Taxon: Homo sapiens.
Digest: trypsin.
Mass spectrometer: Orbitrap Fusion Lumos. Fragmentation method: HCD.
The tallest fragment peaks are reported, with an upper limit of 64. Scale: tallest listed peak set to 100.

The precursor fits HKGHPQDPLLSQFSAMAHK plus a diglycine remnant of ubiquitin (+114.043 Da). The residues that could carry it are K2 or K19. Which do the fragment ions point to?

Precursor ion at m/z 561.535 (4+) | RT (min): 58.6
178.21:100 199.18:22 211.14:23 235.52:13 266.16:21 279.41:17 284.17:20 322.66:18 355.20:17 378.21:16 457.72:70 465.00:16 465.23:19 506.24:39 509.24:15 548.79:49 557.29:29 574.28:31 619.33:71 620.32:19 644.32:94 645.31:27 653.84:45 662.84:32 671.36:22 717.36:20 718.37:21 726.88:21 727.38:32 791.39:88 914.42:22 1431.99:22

Assigned site K2: HK[+114.0429]GHPQDPLLSQFSAMAHK. The evidence from b10(2+) at 619.33, y6 at 644.32 and y7 at 791.39 fits K2 and not K19.

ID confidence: 99%
Ions assigned:
ion	m/z
internal PL	211.14
y2-18	266.16
y2	284.17
y6(2+)	322.66
y3	355.20
b7(2+)	457.72
b8(2+)	506.24
y5	557.29
b4	574.28
b10(2+)	619.33
y6	644.32
b11-18(2+)	653.84
b11(2+)	662.84
b12-17(2+)	718.37
y7	791.39
b7	914.42